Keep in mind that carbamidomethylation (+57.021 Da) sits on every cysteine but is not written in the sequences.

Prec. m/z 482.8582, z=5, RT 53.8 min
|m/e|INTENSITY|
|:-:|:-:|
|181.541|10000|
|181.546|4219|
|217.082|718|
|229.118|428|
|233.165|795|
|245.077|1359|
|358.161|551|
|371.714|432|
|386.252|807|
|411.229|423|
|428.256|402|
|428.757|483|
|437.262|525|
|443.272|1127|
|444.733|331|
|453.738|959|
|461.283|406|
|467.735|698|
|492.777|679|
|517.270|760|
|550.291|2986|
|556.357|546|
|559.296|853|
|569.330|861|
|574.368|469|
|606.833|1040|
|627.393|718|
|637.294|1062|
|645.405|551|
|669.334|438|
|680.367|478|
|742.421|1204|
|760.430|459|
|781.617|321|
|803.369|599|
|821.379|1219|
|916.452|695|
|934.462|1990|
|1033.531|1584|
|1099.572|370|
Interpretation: VAEEHAPSIVFIDEIDAIGTKR [fairly high]
Modifications: none
Formula: C107H172N28O35
Matched intensity: 58%
Bond coverage: 10 of 21
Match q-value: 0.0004
Source protein: 26S proteasome regulatory subunit 4 (PSMC1, P62191)
Measured neutral mass: 2409.255 Da
Residues the ladder does not order: V1-A6, P7-S8, F11-I12, D13-E14, G19-R22
Fragment assignments: 217.082 internal DE-CO, 229.118 internal ID, 245.077 internal DE, 358.161 internal IDE, 371.714 y7-H2O^2, 386.252 y3-H2O, 428.256 y8-H2O^2, 437.262 y8^2, 443.272 y4-H2O, 461.283 y4, 467.735 b9^2, 492.777 y9-H2O^2, 517.270 b10^2, 550.291 y10-H2O^2, 556.357 y5-H2O, 559.296 y10^2, 574.368 y5, 606.833 y11-H2O^2, 627.393 y6-H2O, 637.294 b6, 645.405 y6, 680.367 y12-H2O^2, 742.421 y7-H2O, 760.430 y7, 803.369 b8-H2O, 821.379 b8, 916.452 b9-H2O, 934.462 b9, 1033.531 b10, 1099.572 y10-H2O

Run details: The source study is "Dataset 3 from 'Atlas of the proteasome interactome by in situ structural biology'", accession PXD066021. Taxonomy: Homo sapiens. Conditions of this sample: strain: HCT116; material: cells; genotype: RPN11 biotin-TEV tagged knock-in; treatment: in situ SDA UV crosslinking. Proteins were digested with trypsin. MS instrument: Orbitrap Eclipse.